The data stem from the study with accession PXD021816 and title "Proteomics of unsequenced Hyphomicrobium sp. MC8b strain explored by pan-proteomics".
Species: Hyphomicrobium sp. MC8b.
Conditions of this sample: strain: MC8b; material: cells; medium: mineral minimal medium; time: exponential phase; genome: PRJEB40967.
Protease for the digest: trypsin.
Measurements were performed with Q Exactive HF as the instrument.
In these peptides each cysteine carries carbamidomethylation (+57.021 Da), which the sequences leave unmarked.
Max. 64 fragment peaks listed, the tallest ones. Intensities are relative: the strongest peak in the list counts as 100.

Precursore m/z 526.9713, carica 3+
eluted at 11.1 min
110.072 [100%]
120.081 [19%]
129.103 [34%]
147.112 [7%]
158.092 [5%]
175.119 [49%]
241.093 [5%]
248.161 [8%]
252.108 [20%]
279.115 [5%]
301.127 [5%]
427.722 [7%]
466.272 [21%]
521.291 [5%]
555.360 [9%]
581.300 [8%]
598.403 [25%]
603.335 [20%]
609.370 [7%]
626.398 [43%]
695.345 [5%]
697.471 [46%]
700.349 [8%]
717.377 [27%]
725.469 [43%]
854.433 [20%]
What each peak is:
mz,ion
175.12,y(1)
466.27,y(3)
603.34,y(4)
717.38,y(5)
854.43,y(6)
427.72,y(6)^2
555.36,b(5)
626.40,b(6)
725.47,b(7)
158.09,y(1)-NH3
700.35,y(5)-NH3
120.08,b(2)-NH3^2
609.37,b(6)-NH3
598.40,a(6)
697.47,a(7)
521.29,precursor-NH3^3
252.11,HN internal
301.13,HY internal
110.07,imm H
First choice: RVLSVAVHNHYKR
How sure: firm
Modified residues: none
Formula: C70H115N25O17
Monoisotopic mass: 1577.8903 Da
Precursor error: +1.1 ppm
Share of listed intensity explained: 87%
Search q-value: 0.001
Residues whose order the peaks leave open: R1-V5, Y11-K12